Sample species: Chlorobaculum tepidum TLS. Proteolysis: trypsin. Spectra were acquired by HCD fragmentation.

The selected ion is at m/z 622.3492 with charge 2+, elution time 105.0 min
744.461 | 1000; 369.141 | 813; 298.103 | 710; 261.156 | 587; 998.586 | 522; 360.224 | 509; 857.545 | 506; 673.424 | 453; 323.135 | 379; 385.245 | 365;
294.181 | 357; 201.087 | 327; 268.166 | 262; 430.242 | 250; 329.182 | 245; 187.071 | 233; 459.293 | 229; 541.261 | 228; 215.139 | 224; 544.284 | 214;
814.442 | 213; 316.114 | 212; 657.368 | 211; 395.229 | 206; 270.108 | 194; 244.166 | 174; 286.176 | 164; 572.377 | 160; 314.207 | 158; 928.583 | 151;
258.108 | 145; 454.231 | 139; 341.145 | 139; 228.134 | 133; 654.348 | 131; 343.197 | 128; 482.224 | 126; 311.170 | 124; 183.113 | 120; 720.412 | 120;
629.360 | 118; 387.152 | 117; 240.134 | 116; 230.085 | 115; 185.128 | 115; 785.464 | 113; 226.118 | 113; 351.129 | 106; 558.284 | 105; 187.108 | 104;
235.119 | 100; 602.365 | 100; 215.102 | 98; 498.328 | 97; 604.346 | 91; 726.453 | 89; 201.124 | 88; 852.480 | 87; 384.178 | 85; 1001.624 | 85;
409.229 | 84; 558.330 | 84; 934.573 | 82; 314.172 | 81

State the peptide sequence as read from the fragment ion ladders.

Precursor m/z 622.3492 at 2+ works out to 1242.684 Da neutral mass.

y series read C-terminus first; origin at water plus a proton (19.018):
y2 261.156: +242.138 = a gap that fits E + L/I, or K + N (order open)
y3 360.224: +99.068 = V
y4 459.293: +99.069 = V
y5 572.377: +113.084 = L/I
y6 673.424: +101.047 = T
y7 744.461: +71.037 = A
y8 857.545: +113.084 = L/I
y9 928.583: +71.038 = A
Last y ion to MH+: 315.11 = a gap that fits E + W (order open)

Series: b; read from: N-terminus; start: a proton (1.007):
b 187.071: +186.064 = a gap that fits W, or A + D, or E + G (order open)
b 316.114: +129.043 = E
b 387.152: +71.038 = A

From these steps alone: <gap 186.064>EALATLVV<gap 242.138>. L stands for leucine or isoleucine, which have the same mass.

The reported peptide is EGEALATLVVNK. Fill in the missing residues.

- EG: calculated 186.064, observed 186.064
- NK: calculated 242.138, observed 242.138
Peptide mass: 1242.682 Da (calculated).

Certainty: confident, 99%
Peak assignments: 185.128 [internal-AL], 187.071 [b2], 201.087 [internal-EA], 215.139 [internal-TL], 258.108 [internal-GEA], 261.156 [y2], 268.166 [internal-LAT-H2O], 286.176 [internal-LAT], 298.103 [b3-H2O], 314.172 [internal-EAL], 314.207 [internal-TLV], 316.114 [b3], 343.197 [y3-NH3], 360.224 [y3], 369.141 [b4-H2O], 385.245 [internal-ATLV], 387.152 [b4], 459.293 [y4], 482.224 [b5-H2O], 572.377 [y5], 673.424 [y6], 726.453 [y7-H2O], 744.461 [y7], 857.545 [y8], 928.583 [y9]